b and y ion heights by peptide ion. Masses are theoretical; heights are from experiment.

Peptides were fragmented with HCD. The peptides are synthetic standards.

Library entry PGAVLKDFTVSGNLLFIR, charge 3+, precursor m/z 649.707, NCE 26
155.08   9.0 <b2>
175.12   11.0 <y1>
226.12   15.0 <b3>
288.20   10.0 <y2>
325.19   23.0 <b4>
388.24   1.0 <y6^2>
414.73   4.0 <b8^2>
435.27   42.0 <y3>
438.27   30.0 <b5>
460.27   6.0 <y8^2>
465.26   10.0 <b9^2>
509.81   4.0 <y9^2>
514.79   14.0 <b10^2>
548.36   64.0 <y4>
558.31   15.0 <b11^2>
566.37   4.0 <b6>
586.82   7.0 <b12^2>
643.84   23.0 <b13^2>
661.44   21.0 <y5>
681.39   6.0 <b7>
691.38   6.0 <y12^2>
700.38   21.0 <b14^2>
755.42   9.0 <y13^2>
756.92   6.0 <b15^2>
775.48   21.0 <y6>
811.97   13.0 <y14^2>
828.46   8.0 <b8>
830.46   2.0 <b16^2>
832.50   48.0 <y7>
861.50   8.0 <y15^2>
897.02   7.0 <y16^2>
919.54   100.0 <y8>
925.53   23.0 <y17^2>
929.51   21.0 <b9>
1018.60   20.0 <y9>
1028.58   14.0 <b10>
1115.61   2.0 <b11>
1119.65   5.0 <y10>
1172.63   1.0 <b12>
1266.72   2.0 <y11>

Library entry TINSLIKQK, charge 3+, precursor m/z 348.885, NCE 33
147.11   94.2 <y1>
215.14   28.9 <b2>
275.17   67.3 <y2>
315.22   5.8 <y5^2>
329.18   5.8 <b3>
358.74   13.5 <y6^2>
403.27   100.0 <y3>
415.76   11.5 <y7^2>
516.35   90.4 <y4>
629.43   40.4 <y5>
716.47   44.2 <y6>
830.51   25.0 <y7>

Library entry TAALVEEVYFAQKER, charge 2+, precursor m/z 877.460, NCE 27
173.09   21.0 <b2>
175.12   17.0 <y1>
244.13   71.0 <b3>
304.16   7.0 <y2>
357.21   43.0 <b4>
432.26   7.0 <y3>
456.28   23.0 <b5>
560.32   12.0 <y4>
585.32   9.0 <b6>
631.35   23.0 <y5>
649.82   10.0 <y10^2>
699.36   21.0 <y11^2>
714.37   17.0 <b7>
755.90   23.0 <y12^2>
778.42   35.0 <y6>
791.42   24.0 <y13^2>
813.44   10.0 <b8>
941.48   67.0 <y7>
1040.55   38.0 <y8>
1123.57   5.0 <b10>
1169.59   36.0 <y9>
1298.64   100.0 <y10>
1397.71   47.0 <y11>
1510.79   7.0 <y12>
1581.83   5.0 <y13>

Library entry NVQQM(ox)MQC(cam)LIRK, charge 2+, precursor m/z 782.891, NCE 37
147.11   33.3 <y1>
214.12   100.0 <b2>
303.21   75.8 <y2>
342.18   48.5 <b3>
416.30   45.5 <y3>
470.24   9.1 <b4>
529.38   33.3 <y4>
548.28   12.1 <y8^2>
689.41   87.9 <y5>
817.47   75.8 <y6>
948.51   97.0 <y7>
1095.55   33.3 <y8>
1223.61   33.3 <y9>
1351.66   15.1 <y10>

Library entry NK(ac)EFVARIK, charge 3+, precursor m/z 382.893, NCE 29
147.11   32.0 <y1>
244.17   4.0 <y4^2>
260.20   28.0 <y2>
285.16   28.0 <b2>
293.71   14.0 <y5^2>
367.24   36.0 <y6^2>
414.20   13.0 <b3>
416.30   14.0 <y3>
431.76   13.0 <y7^2>
487.34   100.0 <y4>
516.81   15.0 <y8^2>
561.27   3.0 <b4>
586.40   51.0 <y5>
733.47   26.0 <y6>
862.51   5.0 <y7>

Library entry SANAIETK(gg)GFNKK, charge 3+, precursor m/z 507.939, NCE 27
147.11   4.0 <y1>
159.08   27.0 <b2>
273.12   6.0 <b3>
275.21   2.0 <y2>
344.16   5.0 <b4>
389.25   2.0 <y3>
418.24   1.0 <y6^2>
468.77   7.0 <y7^2>
533.29   19.0 <y8^2>
536.32   2.0 <y4>
589.83   38.0 <y9^2>
593.34   9.0 <y5>
625.35   39.0 <y10^2>
682.37   100.0 <y11^2>
688.35   3.0 <b12^2>
717.89   11.0 <y12^2>
835.48   3.0 <y6>
936.53   6.0 <y7>
1065.57   9.0 <y8>
1178.65   2.0 <y9>

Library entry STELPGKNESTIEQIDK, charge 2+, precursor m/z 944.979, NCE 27
147.11   7.0 <y1>
189.09   6.0 <b2>
262.14   15.0 <y2>
318.13   48.0 <b3>
375.22   10.0 <y3>
431.21   15.0 <b4>
503.28   9.0 <y4>
528.27   2.0 <b5>
632.33   12.0 <y5>
652.84   2.0 <y11^2>
681.35   2.0 <y12^2>
693.84   4.0 <b13^2>
713.38   2.0 <b7>
729.88   100.0 <y13^2>
745.41   4.0 <y6>
757.87   2.0 <b14^2>
786.42   27.0 <y14^2>
827.43   9.0 <b8>
846.46   4.0 <y7>
850.94   4.0 <y15^2>
871.93   2.0 <b16^2>
901.46   3.0 <y16^2>
933.49   7.0 <y8>
956.47   10.0 <b9>
1062.53   4.0 <y9>
1144.55   2.0 <b11>
1176.57   19.0 <y10>
1257.63   4.0 <b12>
1304.67   2.0 <y11>
1361.69   7.0 <y12>
1386.67   5.0 <b13>
1458.74   58.0 <y13>
1514.73   2.0 <b14>
1627.82   3.0 <b15>
1742.84   3.0 <b16>

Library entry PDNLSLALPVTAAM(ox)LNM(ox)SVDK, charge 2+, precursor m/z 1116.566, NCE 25
327.13   7.0 <b3>
440.21   11.0 <b4>
527.25   5.0 <b5>
640.33   7.0 <b6>
709.32   3.0 <y6>
711.37   25.0 <b7>
822.40   2.0 <y7>
824.45   40.0 <b8>
921.50   2.0 <b9>
969.44   2.0 <y8>
1020.57   4.0 <b10>
1040.48   5.0 <y9>
1111.51   4.0 <y10>
1212.56   7.0 <y11>
1311.63   2.0 <y12>
1408.68   100.0 <y13>
1521.77   19.0 <y14>
1592.80   14.0 <y15>
1705.89   4.0 <y16>
1792.92   5.0 <y17>